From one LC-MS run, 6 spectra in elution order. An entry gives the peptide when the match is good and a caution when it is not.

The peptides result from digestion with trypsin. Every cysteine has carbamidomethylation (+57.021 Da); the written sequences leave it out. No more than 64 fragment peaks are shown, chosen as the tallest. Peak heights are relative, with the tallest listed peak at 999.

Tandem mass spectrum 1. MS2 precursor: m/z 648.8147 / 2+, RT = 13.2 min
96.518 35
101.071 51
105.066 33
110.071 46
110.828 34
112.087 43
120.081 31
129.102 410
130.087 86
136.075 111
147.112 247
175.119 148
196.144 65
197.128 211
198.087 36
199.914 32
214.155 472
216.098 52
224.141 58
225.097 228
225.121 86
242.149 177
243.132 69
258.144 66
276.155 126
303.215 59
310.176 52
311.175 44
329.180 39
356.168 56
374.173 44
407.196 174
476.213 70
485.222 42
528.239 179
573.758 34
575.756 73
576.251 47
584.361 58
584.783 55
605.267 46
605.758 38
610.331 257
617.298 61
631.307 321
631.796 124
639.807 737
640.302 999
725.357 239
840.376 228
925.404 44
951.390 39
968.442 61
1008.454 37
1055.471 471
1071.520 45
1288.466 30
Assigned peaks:
147.112  y1
310.176  y2
610.331  y5
725.357  y6
840.376  y7
968.442  y8
1055.471  y9
528.239  y9++
584.783  y10++
242.149  b2
329.180  b3
575.756  b10++
129.102  y1-H2O
130.087  y1-NH3
476.213  y8-NH3++
224.141  b2-H2O
225.121  b2-NH3
311.175  b3-H2O
485.222  b9-H2O++
101.071  a1
214.155  a2
639.807  precursor-H2O++
640.302  precursor-NH3++
198.087  internal-SQ-H2O
216.098  internal-SQ
112.087  imm. R-NH3
136.075  imm. Y
Proposed peptide: QLSQDDSGRYK
Chance of being right: 99%
PTMs: none; Precursor mass error: +3.3 ppm; Protein match: Polymeric immunoglobulin receptor (PIGR, P01833); Neutral mass: 1295.615 Da; Stretches of unproven order: S7-R9

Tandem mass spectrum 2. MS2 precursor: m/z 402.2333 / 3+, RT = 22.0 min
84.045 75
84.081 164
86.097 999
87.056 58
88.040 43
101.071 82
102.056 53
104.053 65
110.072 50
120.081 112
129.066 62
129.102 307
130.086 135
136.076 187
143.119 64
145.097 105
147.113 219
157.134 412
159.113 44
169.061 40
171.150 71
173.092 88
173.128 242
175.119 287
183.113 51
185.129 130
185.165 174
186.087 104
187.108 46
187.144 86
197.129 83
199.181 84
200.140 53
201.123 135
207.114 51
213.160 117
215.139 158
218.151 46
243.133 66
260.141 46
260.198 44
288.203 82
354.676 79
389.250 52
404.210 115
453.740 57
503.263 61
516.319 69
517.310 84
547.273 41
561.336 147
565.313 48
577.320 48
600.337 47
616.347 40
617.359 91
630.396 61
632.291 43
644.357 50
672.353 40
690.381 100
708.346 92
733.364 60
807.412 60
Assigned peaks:
175.119  y1
708.346  y7
354.676  y7++
807.412  y8
404.210  y8++
453.740  y9++
185.129  b2
260.141  y4-H2O++
157.134  a2
84.081  imm. K-NH3
86.097  imm. L/I
104.053  imm. M
Proposed peptide: AIIVVGGGSM[Oxidation]KR at M+1
Chance of being right: 50%
Neutral mass: 1203.678 Da (M+1 peak)

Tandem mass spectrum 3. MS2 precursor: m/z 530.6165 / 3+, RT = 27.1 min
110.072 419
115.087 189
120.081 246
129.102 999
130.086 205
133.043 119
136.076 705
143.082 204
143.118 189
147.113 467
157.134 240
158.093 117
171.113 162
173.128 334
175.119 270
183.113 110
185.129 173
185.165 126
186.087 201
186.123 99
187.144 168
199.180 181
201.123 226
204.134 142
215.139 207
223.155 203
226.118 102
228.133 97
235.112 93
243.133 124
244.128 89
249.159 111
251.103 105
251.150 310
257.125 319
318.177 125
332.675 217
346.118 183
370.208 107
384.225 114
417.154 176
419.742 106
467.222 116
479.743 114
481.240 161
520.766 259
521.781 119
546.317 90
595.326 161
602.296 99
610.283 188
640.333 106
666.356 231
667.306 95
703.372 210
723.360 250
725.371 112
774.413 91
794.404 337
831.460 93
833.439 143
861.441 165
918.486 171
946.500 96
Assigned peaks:
147.113  y1
204.134  y2
318.177  y3
481.240  y4
610.283  y5
723.360  y6
794.404  y7
251.150  b2
467.222  b4
129.102  y1-H2O
130.086  y1-NH3
186.123  y2-H2O
332.675  b6-H2O++
223.155  a2
110.072  imm. H
136.076  imm. Y
Proposed peptide: HLTDKSLALEYNGK at M+1
Chance of being right: 99%
PTMs: none; Neutral mass: 1588.828 Da (M+1 peak); Stretches of unproven order: H1-L2, T3-D4, K5-L7

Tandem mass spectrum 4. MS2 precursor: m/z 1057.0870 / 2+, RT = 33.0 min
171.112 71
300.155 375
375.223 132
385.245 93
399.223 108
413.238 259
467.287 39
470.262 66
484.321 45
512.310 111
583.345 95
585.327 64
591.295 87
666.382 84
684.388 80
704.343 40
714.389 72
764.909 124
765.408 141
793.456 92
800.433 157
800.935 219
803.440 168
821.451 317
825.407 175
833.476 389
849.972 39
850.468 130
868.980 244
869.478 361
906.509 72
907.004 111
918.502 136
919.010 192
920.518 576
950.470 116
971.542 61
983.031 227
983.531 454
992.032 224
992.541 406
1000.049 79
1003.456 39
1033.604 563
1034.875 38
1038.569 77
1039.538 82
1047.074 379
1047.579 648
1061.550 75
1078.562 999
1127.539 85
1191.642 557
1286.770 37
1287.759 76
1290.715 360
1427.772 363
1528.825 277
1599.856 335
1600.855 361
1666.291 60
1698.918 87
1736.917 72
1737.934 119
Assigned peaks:
375.223  y3
591.295  y5
825.407  y7
1078.562  y9
1191.642  y10
1290.715  y11
1427.772  y12
714.389  y12++
1528.825  y13
764.909  y13++
1599.856  y14
800.433  y14++
1698.918  y15
849.972  y15++
906.509  y16++
171.112  b2
300.155  b3
413.238  b4
512.310  b5
583.345  b6
684.388  b7
821.451  b8
920.518  b9
1033.604  b10
1286.770  b12
868.980  b16++
918.502  b17++
983.031  b18++
1061.550  y9-NH3
666.382  b7-H2O
803.440  b8-H2O
385.245  a4
793.456  a8
1047.074  precursor-H2O++
1047.579  precursor-NH3++
399.223  internal-GELV
704.343  internal-PRPHTD
765.408  y13++ M+1
800.935  y14++ M+1
850.468  y15++ M+1
869.478  b16++ M+1
907.004  y16++ M+1
919.010  b17++ M+1
983.531  b18++ M+1
1600.855  y14 M+1
Proposed peptide: LGELVATHVIPRPHTDVEK at M+2
Chance of being right: 99%
PTMs: none; Neutral mass: 2112.159 Da (M+2 peak); Stretches of unproven order: L1-G2, P11-R12, P13-H14, T15-D16

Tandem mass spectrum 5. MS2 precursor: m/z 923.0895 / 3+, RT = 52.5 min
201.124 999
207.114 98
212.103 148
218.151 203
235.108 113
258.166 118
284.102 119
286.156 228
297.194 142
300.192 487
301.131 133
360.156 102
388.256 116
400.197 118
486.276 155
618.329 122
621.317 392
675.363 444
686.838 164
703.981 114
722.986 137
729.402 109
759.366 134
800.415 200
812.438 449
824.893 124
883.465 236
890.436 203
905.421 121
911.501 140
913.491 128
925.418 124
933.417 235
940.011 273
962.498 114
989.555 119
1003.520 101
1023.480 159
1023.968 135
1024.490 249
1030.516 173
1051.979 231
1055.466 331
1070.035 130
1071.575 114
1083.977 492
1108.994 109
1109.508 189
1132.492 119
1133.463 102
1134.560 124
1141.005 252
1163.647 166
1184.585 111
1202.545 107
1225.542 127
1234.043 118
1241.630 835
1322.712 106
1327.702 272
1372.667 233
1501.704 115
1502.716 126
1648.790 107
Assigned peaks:
218.151  y2
388.256  y4
675.363  y7
812.438  y8
883.465  y9
1241.630  y12
621.317  y12++
1372.667  y13
686.838  y13++
1501.704  y14
1648.790  y15
824.893  y15++
933.417  y17++
1055.466  y19++
1083.977  y20++
1141.005  y21++
1234.043  y22++
201.124  b2
300.192  b3
486.276  b4
1225.542  b22++
1051.979  y20-CH4SO++
1108.994  y21-CH4SO++
1132.492  y21-NH3++
212.103  internal-PN
286.156  internal-VW
301.131  internal-WN
400.197  internal-VWN
1502.716  y14 M+1
Proposed peptide: TVVWNGPM[Oxidation]GCFEMPNFAHGTEAVAK at M+1
Chance of being right: 90%
Next best: TVVWNGP[Oxidation]MGCFEMPNFAHGTEAVAK at M+1, 5%
Localization is not certain.
PTMs: oxidation on M8; Neutral mass: 2766.247 Da (M+1 peak); Stretches of unproven order: T1-V2, P7-M8, G9-C10, P14-F16, G19-E21, A24-K25

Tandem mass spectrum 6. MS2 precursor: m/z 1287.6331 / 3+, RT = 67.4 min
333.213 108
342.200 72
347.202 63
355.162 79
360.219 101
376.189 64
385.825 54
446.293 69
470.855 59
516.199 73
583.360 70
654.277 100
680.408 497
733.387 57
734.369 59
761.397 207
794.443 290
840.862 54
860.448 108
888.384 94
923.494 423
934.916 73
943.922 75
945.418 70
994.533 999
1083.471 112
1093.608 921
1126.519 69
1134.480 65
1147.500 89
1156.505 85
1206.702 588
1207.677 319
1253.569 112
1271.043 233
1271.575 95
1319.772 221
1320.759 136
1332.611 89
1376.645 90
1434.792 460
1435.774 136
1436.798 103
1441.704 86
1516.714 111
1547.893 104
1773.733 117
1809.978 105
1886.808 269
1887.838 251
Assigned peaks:
333.213  y3
446.293  y4
583.360  y5
680.408  y6
794.443  y7
923.494  y8
994.533  y9
1093.608  y10
1206.702  y11
1319.772  y12
1434.792  y13
1547.893  y14
1809.978  y16
1773.733  b15
1886.808  b16
943.922  b16++
1156.505  b19++
934.916  b16-H2O++
1147.500  b19-H2O++
342.200  internal-LDL
376.189  internal-DFL
Proposed peptide: STDTFNYATYHTLEEIYDFLDLLVAENPHLVSK at M+2
Chance of being right: 75%
Next best: STDTFN[Deamidated]YATYHTLEEIYDFLDLLVAENPHLVSK at M+1, 15%
The 1 Da shift has two readings: isotope or deamidation.
Protein match: Carboxypeptidase A1 (CPA1, P15085); Neutral mass: 3859.877 Da (M+2 peak)